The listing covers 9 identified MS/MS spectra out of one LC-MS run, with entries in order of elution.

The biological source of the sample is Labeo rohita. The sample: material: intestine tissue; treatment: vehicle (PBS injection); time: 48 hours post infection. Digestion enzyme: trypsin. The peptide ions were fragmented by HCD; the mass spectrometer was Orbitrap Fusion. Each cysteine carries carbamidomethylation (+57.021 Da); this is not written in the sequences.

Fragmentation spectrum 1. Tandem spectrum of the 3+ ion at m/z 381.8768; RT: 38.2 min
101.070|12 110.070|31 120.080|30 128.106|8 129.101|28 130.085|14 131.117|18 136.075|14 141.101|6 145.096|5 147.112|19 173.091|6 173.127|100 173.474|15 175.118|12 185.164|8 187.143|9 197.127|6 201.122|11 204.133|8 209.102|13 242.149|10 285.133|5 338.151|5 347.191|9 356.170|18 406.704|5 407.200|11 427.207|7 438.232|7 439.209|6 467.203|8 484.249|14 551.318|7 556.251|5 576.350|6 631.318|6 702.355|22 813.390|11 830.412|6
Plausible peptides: {"TVLQAFHAEK": "99%"}
Molecular formula: C52H82N14O15 | Calculated mass: 1142.6084 Da | Error: +0.1 ppm | Measured neutral mass: 1142.609 Da | Order not shown by the fragments: T1-V2, A8-E9
Explained peaks: 101.070: Q immonium, 110.070: H immonium, 120.080: F immonium, 129.101: y1-H2O, 130.085: y1-NH3, 147.112: y1, 173.127: a2, 201.122: b2, 209.102: int HA, 242.149: int LQ, 285.133: int FH, 347.191: y3, 356.170: int AFH, 406.704: y7-H2O^2, 407.200: y7-NH3^2, 427.207: int AFHA, 484.249: y4, 631.318: y5, 702.355: y6, 813.390: y7-NH3, 830.412: y7

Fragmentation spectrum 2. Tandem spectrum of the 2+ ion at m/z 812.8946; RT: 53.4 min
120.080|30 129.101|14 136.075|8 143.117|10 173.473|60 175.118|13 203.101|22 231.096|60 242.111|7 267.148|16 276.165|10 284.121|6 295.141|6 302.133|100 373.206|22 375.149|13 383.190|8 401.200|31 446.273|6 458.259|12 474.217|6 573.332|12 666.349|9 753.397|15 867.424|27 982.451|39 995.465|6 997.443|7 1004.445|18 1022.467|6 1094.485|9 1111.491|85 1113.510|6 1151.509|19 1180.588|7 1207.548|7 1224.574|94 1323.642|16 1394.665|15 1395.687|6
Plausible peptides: {"TEAVIEDNSGYGITR": "99%"}
Molecular formula: C68H109N19O27 | Calculated mass: 1623.7740 Da | Error: +0.4 ppm | Measured neutral mass: 1623.775 Da | Order not shown by the fragments: T1-E2, N8-S9, G10-Y11, G12-I13
Explained peaks: 136.075: Y immonium, 175.118: y1, 203.101: a2, 231.096: b2, 276.165: y2, 284.121: b3-H2O, 302.133: b3, 373.206: a4, 383.190: b4-H2O, 401.200: b4, 446.273: y4, 666.349: y6, 867.424: y8, 982.451: y9, 1111.491: y10, 1207.548: y11-NH3, 1224.574: y11, 1323.642: y12

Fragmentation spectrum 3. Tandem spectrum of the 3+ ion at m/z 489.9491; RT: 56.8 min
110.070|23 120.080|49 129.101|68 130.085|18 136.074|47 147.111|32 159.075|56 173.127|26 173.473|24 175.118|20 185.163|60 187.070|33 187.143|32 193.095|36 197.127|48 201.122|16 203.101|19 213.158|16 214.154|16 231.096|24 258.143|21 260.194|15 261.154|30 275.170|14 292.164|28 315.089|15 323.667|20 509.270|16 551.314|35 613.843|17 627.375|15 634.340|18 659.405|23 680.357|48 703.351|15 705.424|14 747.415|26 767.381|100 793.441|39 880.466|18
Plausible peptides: {"QIGVEHVVVFVNK": "90%"}
Molecular formula: C68H110N18O18 | Calculated mass: 1466.8245 Da | Error: +0.6 ppm | Measured neutral mass: 1466.825 Da | Order not shown by the fragments: Q1-I2, G3-V7, V8-V11
Explained peaks: 110.070: H immonium, 120.080: F immonium, 129.101: y1-H2O, 130.085: y1-NH3, 147.111: y1, 214.154: a2, 261.154: y2, 323.667: b6-H2O^2, 509.270: b5-H2O, 613.843: y11^2, 705.424: y6

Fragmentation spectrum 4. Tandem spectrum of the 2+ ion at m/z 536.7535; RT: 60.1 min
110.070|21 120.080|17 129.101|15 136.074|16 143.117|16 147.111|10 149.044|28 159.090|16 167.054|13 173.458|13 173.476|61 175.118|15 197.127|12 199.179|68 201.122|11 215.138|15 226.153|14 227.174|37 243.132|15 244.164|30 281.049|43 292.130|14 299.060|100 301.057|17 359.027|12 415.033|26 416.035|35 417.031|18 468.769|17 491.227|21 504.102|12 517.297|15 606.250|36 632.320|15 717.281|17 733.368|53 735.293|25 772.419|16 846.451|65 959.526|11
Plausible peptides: {"(pyro)-QLLEDSCPK": "90%"}
Molecular formula: C45H73N11O17S | Calculated mass: 1071.4907 Da | Error: +1.7 ppm | Measured neutral mass: 1071.492 Da | Order not shown by the fragments: Q1-L3, S6-C7
Explained peaks: 129.101: y1-H2O, 147.111: y1, 197.127: a2, 226.153: y2-H2O, 244.164: y2, 491.227: y4, 606.250: y5, 717.281: y6-H2O, 735.293: y6
Probably mixed in: LLITDLQEK/2 at m/z 536.82, with 227.174: b2, 517.297: y4, 632.320: y5, 733.368: y6, 846.451: y7

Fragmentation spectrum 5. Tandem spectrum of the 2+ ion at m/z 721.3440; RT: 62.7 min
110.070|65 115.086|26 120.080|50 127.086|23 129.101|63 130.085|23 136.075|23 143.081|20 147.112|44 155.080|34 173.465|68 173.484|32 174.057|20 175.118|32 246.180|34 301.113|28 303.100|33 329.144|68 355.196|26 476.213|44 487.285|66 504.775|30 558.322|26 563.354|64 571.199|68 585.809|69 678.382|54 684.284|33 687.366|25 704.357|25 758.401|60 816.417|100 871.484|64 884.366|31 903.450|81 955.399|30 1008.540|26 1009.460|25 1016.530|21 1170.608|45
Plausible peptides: {"(ac)-MEMHLAEAPGSVK": "99%"}
Molecular formula: C61H100N16O20S2 | Calculated mass: 1440.6741 Da | Error: -0.5 ppm | Measured neutral mass: 1440.673 Da | Order not shown by the fragments: P9-S11
Explained peaks: 110.070: H immonium, 129.101: y1-H2O, 130.085: y1-NH3, 147.112: y1, 174.057: b1, 246.180: y2, 303.100: b2, 487.285: y5, 504.775: y10^2, 558.322: y6, 571.199: b4, 684.284: b5, 687.366: y7, 758.401: y8, 871.484: y9, 884.366: b7, 955.399: b8, 1008.540: y10

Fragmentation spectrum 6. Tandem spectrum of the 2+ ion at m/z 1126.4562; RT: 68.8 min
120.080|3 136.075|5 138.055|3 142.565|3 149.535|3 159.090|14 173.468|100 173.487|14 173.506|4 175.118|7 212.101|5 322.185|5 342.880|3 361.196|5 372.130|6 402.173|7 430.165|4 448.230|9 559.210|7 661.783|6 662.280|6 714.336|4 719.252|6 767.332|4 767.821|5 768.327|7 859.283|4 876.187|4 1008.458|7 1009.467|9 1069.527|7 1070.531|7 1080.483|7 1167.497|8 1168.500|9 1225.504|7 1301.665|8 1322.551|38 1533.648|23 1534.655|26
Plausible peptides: {"AGDWECPNPGCGNQNFSWR": "99%"}
Molecular formula: C95H130N30O31S2 | Calculated mass: 2250.8960 Da | Error: +0.8 ppm | Measured neutral mass: 2250.898 Da | Order not shown by the fragments: A1-W4, P7-N8, G12-F16
Explained peaks: 120.080: F immonium, 159.090: W immonium, 175.118: y1, 361.196: y2, 372.130: int CPN, 402.173: a4, 430.165: b4, 448.230: y3, 559.210: b5, 661.783: y11^2, 662.280: y11^2 M+1, 719.252: b6, 767.332: y13^2, 1008.458: y8, 1009.467: y8 M+1, 1168.500: y9, 1225.504: y10, 1322.551: y11, 1533.648: y13, 1534.655: y13 M+1

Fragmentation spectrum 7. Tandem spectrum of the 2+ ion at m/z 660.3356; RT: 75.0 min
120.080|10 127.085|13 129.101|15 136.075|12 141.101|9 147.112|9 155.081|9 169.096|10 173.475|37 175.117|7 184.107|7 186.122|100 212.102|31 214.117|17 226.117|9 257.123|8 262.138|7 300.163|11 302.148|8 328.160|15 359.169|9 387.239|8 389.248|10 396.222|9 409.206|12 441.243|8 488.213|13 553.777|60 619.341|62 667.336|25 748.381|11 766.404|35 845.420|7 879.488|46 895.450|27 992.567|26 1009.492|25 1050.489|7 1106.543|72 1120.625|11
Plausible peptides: {"NVPNFEPLFDK": "99%"}
Molecular formula: C62H90N14O18 | Calculated mass: 1318.6558 Da | Error: +0.7 ppm | Measured neutral mass: 1318.657 Da | Order not shown by the fragments: N1-V2, P7-L8
Explained peaks: 120.080: F immonium, 129.101: y1-H2O, 147.112: y1, 184.107: int PN-CO, 186.122: a2, 212.102: int PN, 214.117: b2, 262.138: y2, 359.169: int PNF, 409.206: y3, 488.213: int PNFE, 553.777: y9^2, 619.341: y5, 748.381: y6, 895.450: y7, 1009.492: y8, 1106.543: y9
Probably mixed in: GAAGALLVYDITR/2 at m/z 660.37, with 175.117: y1, 257.123: b4, 328.160: b5, 389.248: y3, 441.243: b6, 667.336: y5, 766.404: y6, 879.488: y7, 992.567: y8, 1120.625: y10

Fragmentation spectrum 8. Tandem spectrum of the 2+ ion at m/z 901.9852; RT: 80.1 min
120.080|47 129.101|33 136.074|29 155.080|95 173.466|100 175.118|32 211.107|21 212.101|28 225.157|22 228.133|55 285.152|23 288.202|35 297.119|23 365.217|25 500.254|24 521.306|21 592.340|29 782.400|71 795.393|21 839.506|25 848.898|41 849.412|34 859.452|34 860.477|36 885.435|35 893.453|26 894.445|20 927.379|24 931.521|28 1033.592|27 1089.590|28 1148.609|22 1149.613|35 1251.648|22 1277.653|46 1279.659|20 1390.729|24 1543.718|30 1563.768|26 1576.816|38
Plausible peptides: {"VQGGALEDSQLIAGVAFK": "90%"}
Molecular formula: C80H131N21O26 | Calculated mass: 1801.9574 Da | Error: -0.9 ppm | Measured neutral mass: 1801.956 Da | Order not shown by the fragments: V1-Q2, G4-A5, S9-I12, G14-V15, A16-K18
Explained peaks: 120.080: F immonium, 129.101: y1-H2O, 211.107: b2-NH3, 228.133: b2, 285.152: b3, 365.217: y3, 521.306: y5, 592.340: y6, 893.453: precursor-NH3^2, 1033.592: y10, 1148.609: y11, 1277.653: y12, 1390.729: y13

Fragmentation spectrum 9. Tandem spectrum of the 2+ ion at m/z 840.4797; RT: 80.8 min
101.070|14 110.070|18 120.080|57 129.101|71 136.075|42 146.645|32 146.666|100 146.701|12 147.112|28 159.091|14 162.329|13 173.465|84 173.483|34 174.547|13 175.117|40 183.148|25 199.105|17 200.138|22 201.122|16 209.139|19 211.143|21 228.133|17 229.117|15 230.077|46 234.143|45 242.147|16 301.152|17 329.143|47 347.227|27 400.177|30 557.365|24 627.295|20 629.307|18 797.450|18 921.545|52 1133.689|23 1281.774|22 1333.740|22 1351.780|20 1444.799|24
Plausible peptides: {"NDVAFVIHNLPIISK": "99%"}
Molecular formula: C78H126N20O21 | Calculated mass: 1678.9406 Da | Error: +2.5 ppm | Measured neutral mass: 1678.945 Da | Order not shown by the fragments: N1-D2, V6-I7, H8-L10, P11-I12
Explained peaks: 110.070: H immonium, 120.080: F immonium, 129.101: y1-H2O, 147.112: y1, 230.077: b2, 234.143: y2, 301.152: a3, 329.143: b3, 347.227: y3, 400.177: b4, 557.365: y5, 921.545: y8, 1133.689: y10, 1333.740: b12, 1351.780: y12